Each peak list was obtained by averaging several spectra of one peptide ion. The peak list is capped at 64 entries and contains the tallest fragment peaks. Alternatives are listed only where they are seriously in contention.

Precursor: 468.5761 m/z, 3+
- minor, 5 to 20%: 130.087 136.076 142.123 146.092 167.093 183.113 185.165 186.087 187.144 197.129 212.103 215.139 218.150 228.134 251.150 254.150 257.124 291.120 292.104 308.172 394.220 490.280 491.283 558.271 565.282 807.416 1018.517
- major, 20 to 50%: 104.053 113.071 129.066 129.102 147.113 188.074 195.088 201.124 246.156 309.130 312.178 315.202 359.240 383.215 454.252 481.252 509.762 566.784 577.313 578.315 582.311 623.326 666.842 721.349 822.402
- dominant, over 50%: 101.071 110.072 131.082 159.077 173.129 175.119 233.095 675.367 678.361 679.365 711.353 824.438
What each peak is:
y1	175.119
y2	312.178
y3	383.215
y4	454.252
y5	582.311
y6	711.353
y7	824.438
y8 2+	481.252
y9	1018.517
y9 2+	509.762
y10 2+	566.784
y11 2+	623.326
y12 2+	666.842
b2	159.077
y5-NH3	565.282
y7-NH3	807.416
y10-NH3 2+	558.271
b3-H2O	254.150
a2	131.082
int. GH-CO	167.093
int. SL-CO	173.129
int. SL-H2O	183.113
int. GH	195.088
int. SL	201.124
int. LN	228.134
int. HL	251.150
int. GHL	308.172
int. NGH	309.130
imm Q	101.071
imm H	110.072
Possible sequences:
1. ASLNGHLEQAAHR [99%]
PTMs: none
Cleavages seen: 12 of 12
Protein: Uncharacterized protein YjiN (yjiN, P39385)
Protein positions: 344-356
Order taken from the database: none

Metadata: The specimen is from Escherichia coli. The fragmentation method was HCD.